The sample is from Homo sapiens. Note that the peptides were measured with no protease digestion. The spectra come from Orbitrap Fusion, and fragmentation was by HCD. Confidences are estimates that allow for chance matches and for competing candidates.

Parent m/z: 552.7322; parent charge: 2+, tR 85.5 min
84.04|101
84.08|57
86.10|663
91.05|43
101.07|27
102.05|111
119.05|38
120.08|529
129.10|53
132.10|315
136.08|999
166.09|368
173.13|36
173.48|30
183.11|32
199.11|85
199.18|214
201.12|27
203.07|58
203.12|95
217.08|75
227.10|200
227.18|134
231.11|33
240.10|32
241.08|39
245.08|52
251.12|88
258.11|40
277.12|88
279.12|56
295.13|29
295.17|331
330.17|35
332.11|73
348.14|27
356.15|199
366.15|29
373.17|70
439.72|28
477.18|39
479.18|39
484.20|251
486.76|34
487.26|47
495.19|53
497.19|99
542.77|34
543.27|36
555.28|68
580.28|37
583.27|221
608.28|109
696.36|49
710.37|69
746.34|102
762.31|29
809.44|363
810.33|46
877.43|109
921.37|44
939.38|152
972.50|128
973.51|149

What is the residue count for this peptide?
Number of residues: 9.

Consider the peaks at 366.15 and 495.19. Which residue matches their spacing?
The difference is 129.04, which corresponds to glutamate (E), residue mass 129.04.

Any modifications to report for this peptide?
No.

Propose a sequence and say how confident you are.
1. FMSEISDEF (near certain)

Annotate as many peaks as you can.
{"Imm-E-18": 84.04, "Imm-L/I": 86.10, "Imm-E": 102.05, "Imm-F": 120.08, "y1": 166.09, "a2": 251.12, "y2-18": 277.12, "b2": 279.12, "y2": 295.13, "SEI internal": 330.17, "SDE internal": 332.11, "b3-18": 348.14, "b3": 366.15, "b4-18": 477.18, "y4-18": 479.18, "b4": 495.19, "y4": 497.19, "a5": 580.28, "b5": 608.28, "b7": 810.33, "b8-18": 921.37, "b8": 939.38}
Another precursor seems to contribute: LLPEEQVYL [z=2] - y1 132.10, b2 227.18, y2 295.17, b6 710.37, b7 809.44, y7 877.43, b8 972.50